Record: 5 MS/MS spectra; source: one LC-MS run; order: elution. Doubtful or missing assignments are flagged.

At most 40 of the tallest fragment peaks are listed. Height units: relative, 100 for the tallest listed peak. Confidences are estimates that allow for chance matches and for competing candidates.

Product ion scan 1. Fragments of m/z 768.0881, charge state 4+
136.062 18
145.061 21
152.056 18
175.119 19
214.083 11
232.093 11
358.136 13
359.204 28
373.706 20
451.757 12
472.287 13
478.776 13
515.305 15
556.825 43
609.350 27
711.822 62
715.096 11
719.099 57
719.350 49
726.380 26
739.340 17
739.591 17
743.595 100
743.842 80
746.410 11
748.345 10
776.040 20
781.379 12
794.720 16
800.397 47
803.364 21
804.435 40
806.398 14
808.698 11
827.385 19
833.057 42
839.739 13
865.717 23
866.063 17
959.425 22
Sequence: SGSGSVGNGSSRYS[Phospho]PSQNS[Phospho]PIHHIPSRR as its M+1 isotope 20%; alternatively SGSGSVGN[Deamidated]GS[Phospho]S[Phospho]RYSPSQNSPIHHIPSRR 20%; alternatively SGSGSVGNGSSRYS[Phospho]PS[Phospho]QNSPIHHIPSRR as its M+1 isotope 5%; alternatively SGSGS[Phospho]VGNGSSRYSPSQNS[Phospho]PIHHIPSRR as its M+1 isotope 5%
Peak annotations (best match): b2 = 145.061, y1 = 175.119, b3-H2O = 214.083, b3 = 232.093, b5-H2O = 358.136, y7 2+ = 451.757, y4 = 515.305, y9 2+ = 556.825, y14-H3PO4 2+ = 804.435

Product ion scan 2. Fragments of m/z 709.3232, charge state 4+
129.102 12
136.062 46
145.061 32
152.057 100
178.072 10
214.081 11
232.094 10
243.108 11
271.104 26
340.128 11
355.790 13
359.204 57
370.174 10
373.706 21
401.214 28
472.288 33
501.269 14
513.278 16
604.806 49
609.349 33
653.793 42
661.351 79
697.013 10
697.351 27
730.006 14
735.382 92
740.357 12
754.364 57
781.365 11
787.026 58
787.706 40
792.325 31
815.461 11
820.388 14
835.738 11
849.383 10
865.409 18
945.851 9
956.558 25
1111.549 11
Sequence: SGSGSVGN[Deamidated]GSSRY[Phospho]SPSQNSPIHHIPSR as its M+1 isotope 60%; alternatively SGSGSVGNGSSRYS[Phospho]PSQNSPIHHIPSR as its M+2 isotope 10%
Peak annotations (best match): b2 = 145.061, b3-H2O = 214.081, b3 = 232.094, b4-H2O = 271.104, y3 = 359.204, y6 2+ = 373.706, y4 = 472.288, y9-H2O 2+ = 513.278, y5 = 609.349, y13 2+ = 735.382, y21 3+ = 787.026

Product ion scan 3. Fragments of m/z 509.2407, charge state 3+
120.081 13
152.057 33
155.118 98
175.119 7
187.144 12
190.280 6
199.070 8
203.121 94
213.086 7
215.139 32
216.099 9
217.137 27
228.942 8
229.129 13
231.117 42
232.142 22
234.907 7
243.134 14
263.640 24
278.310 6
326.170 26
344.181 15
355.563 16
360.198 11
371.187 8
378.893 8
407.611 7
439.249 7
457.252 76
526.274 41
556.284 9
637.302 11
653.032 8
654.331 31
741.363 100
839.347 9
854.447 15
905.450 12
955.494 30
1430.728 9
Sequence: VMLETLSQS[Phospho]PQGR 99%
Modifications: phosphorylation on S9
Bonds covered: 6 of 12
Cleavage: one end was not made by the enzyme
Peak annotations: y1 = 175.119, TL-CO internal = 187.144, a2 = 203.121, TL internal = 215.139, SQ internal = 216.099, y4 2+ = 229.129, b2 = 231.117, y2 = 232.142, LE internal = 243.134, y5-H3PO4 2+ = 263.640, LET-H2O internal = 326.170, LET internal = 344.181, y3 = 360.198, y7-H3PO4 2+ = 371.187, y4 = 457.252, y5-H3PO4 = 526.274, b5-H2O = 556.284, y6-H3PO4 = 654.331, y7-H3PO4 = 741.363, y7 = 839.347, y8-H3PO4 = 854.447, y9-H3PO4 = 955.494

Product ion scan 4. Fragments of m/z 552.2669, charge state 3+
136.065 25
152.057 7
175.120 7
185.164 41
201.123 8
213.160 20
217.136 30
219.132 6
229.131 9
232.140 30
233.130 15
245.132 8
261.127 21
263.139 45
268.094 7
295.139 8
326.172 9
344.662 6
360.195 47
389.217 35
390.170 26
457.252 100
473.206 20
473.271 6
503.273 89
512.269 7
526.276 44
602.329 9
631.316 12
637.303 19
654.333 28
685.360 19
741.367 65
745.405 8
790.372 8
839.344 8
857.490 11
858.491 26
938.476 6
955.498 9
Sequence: LVM[Oxidation]LETLSQS[Phospho]PQGR 98%
Modifications: oxidation on M3 and phosphorylation on S10
Bonds covered: 7 of 13
Cleavage: one end was not made by the enzyme
Peak annotations: y1 = 175.120, a2 = 185.164, LS internal = 201.123, b2 = 213.160, y4 2+ = 229.131, y2 = 232.140, M[Oxidation]L-CO internal = 233.130, M[Oxidation]L internal = 261.127, b3 = 360.195, M[Oxidation]LE internal = 390.170, y4 = 457.252, y5-H3PO4 = 526.276, b5 = 602.329, y6-H3PO4 = 654.333, b6-H2O = 685.360, y7-H3PO4 = 741.367, y7 = 839.344, y9-H3PO4 = 955.498

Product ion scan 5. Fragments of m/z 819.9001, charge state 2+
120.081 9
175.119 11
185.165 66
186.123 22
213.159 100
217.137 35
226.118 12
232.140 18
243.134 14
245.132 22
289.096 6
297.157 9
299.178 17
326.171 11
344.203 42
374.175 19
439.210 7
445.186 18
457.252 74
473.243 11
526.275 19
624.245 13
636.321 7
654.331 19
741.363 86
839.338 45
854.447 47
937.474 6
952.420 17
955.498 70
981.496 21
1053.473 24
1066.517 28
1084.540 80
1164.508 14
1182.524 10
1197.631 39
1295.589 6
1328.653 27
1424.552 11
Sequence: LVMLETLSQS[Phospho]PQGR 99%
Modifications: phosphorylation on S10
Bonds covered: 9 of 13
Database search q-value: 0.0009
Cleavage: one end was not made by the enzyme
Peak annotations: y1 = 175.119, a2 = 185.165, b2 = 213.159, ML-CO internal = 217.137, PQ internal = 226.118, y2 = 232.140, LE internal = 243.134, ML internal = 245.132, b3 = 344.203, MLE internal = 374.175, y4 = 457.252, VMLE internal = 473.243, y5-H3PO4 = 526.275, y5 = 624.245, y6-H3PO4 = 654.331, y7-H3PO4 = 741.363, y7 = 839.338, y8-H3PO4 = 854.447, y8 = 952.420, y9-H3PO4 = 955.498, y9 = 1053.473, y10-H3PO4 = 1084.540, y10-H2O = 1164.508, y11-H3PO4 = 1197.631, y11 = 1295.589, y12-H3PO4 = 1328.653

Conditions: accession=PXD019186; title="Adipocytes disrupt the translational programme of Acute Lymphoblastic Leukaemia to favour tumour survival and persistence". The sample material stems from Homo sapiens. The study asks how bone marrow adipocytes change the signalling of acute lymphoblastic leukaemia cells. Nalm-6 cells were co-cultured with 3T3-L1 adipocytes or pre-adipocytes for 24 or 72 h, then profiled by label-free phosphoproteomics. There were two biological replicates per condition, each injected twice. Sample details: strain: Nalm-6; material: leukaemia cells isolated from co-culture; health: acute lymphoblastic leukaemia; medium: RPMI 1640 with 10% FBS; extract: phosphopeptides (TiO2 enrichment). Digestion of the proteins employed trypsin. Recorded on Q Exactive.